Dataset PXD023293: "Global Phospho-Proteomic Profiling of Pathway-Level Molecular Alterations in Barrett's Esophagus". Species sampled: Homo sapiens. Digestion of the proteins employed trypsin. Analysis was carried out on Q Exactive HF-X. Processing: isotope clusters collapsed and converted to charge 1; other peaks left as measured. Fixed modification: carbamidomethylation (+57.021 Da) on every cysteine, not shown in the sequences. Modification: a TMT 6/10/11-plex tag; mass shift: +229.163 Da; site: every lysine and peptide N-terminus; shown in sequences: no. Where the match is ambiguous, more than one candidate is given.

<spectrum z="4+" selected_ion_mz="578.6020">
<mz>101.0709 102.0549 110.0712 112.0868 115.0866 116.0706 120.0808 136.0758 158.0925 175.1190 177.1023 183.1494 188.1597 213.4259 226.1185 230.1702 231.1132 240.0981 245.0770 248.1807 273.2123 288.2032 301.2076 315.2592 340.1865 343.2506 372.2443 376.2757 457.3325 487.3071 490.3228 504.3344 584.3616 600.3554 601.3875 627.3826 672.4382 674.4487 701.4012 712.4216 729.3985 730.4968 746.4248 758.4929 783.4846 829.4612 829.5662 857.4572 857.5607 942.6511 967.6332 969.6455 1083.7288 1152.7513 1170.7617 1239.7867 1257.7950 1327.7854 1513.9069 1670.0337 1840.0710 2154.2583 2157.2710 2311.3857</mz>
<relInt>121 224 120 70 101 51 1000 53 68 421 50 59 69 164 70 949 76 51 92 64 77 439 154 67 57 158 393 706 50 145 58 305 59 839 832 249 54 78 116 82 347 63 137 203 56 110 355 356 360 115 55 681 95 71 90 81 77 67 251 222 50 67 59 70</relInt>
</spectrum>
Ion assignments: 175.1190 y1 +R | 288.2032 y2 +I | 627.3826 y5 +PLE | 783.4846 y6 +R | 758.4929 b3 +GKN | 857.5607 b4 +V | 1083.7288 b6 +II | 1170.7617 b7 +S | 1257.7950 b8 +S | 158.0925 y1-NH3 | 1152.7513 b7-H2O | 1239.7867 b8-H2O | 730.4968 a3 | 829.5662 a4 | 2311.3857 precursor | 102.0549 imm E | 112.0868 imm R-NH3 | 230.1702 whole tag
Best match: GKNVIISSAAERPLEIR 0.99
Modified residues: only the fixed ones
Monoisotopic mass: 2310.3789 Da
Error: -0.0 ppm
Cleavages seen: 9 of 16
Organism: Homo sapiens
Order taken from the database: G1-N3, A9-E11, P13-E15